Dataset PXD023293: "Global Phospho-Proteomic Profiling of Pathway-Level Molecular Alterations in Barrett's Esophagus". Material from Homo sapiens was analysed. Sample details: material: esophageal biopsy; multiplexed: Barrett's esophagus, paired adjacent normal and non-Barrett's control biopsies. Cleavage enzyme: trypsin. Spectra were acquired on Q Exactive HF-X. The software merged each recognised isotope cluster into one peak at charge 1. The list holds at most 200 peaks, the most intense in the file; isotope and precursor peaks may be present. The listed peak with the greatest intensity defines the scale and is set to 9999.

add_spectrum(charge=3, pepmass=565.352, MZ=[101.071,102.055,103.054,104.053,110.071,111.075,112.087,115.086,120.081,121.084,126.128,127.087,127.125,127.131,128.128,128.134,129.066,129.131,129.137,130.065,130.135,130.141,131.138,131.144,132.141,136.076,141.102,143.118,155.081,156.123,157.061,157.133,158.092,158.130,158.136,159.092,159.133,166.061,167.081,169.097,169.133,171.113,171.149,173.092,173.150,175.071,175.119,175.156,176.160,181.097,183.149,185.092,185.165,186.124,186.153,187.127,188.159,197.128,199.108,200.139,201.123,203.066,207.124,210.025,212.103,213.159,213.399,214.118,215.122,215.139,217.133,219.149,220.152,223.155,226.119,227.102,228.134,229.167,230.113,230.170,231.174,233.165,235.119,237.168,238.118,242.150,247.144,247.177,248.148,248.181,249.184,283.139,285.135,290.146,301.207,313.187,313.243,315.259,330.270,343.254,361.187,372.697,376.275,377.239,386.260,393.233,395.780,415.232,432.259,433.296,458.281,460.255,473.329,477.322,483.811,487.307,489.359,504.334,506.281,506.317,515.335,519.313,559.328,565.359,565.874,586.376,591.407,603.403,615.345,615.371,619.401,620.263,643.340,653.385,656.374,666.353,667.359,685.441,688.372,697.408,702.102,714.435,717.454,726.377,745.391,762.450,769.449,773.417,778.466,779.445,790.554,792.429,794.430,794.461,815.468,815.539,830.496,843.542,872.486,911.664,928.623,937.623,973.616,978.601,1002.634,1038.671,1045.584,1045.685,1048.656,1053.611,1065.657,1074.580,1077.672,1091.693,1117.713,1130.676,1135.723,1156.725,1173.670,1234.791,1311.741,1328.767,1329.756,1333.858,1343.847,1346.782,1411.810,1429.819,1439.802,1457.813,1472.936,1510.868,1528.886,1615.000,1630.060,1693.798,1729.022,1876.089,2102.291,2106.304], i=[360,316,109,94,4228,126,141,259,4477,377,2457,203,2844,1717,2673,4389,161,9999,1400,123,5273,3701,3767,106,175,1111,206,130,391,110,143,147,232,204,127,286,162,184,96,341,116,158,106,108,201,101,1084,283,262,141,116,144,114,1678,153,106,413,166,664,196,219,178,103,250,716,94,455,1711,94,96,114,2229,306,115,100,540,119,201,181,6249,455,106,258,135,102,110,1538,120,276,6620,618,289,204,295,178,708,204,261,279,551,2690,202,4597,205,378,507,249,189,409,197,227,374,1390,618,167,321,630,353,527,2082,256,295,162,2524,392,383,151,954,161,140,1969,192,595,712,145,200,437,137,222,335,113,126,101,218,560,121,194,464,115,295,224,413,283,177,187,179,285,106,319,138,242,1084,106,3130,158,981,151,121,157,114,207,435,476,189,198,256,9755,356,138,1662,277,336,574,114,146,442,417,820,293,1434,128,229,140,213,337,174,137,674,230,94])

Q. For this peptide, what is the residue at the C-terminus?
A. It is lysine (K).

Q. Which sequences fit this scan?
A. FVNVVPTFGK[+229.1629]K[+229.1629], probability 99%

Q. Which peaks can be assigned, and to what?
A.
376.275	y1
790.554	y3
395.780	y3(2+)
937.623	y4
1038.671	y5
1135.723	y6
1234.791	y7
1333.858	y8
247.144	b2
361.187	b3
460.255	b4
559.328	b5
656.374	b6
1117.713	y6-H2O
219.149	a2
432.259	a4
313.187	internal VNV
120.081	F immonium
230.170	intact tag
126.128	reporter ion
127.125	reporter ion
127.131	reporter ion
128.128	reporter ion
128.134	reporter ion
129.131	reporter ion
129.137	reporter ion
130.135	reporter ion
130.141	reporter ion
131.138	reporter ion
131.144	reporter ion
121.084	F immonium iso1
132.141	reporter ion iso1
220.152	a2 iso1
231.174	intact tag iso1
248.148	b2 iso1

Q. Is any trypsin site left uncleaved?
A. Cleavage did not occur after K10; the total is 1.

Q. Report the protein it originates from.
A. Ubiquitin-like FUBI-ribosomal protein eS30 fusion protein (FAU, P62861), residues 116 to 126.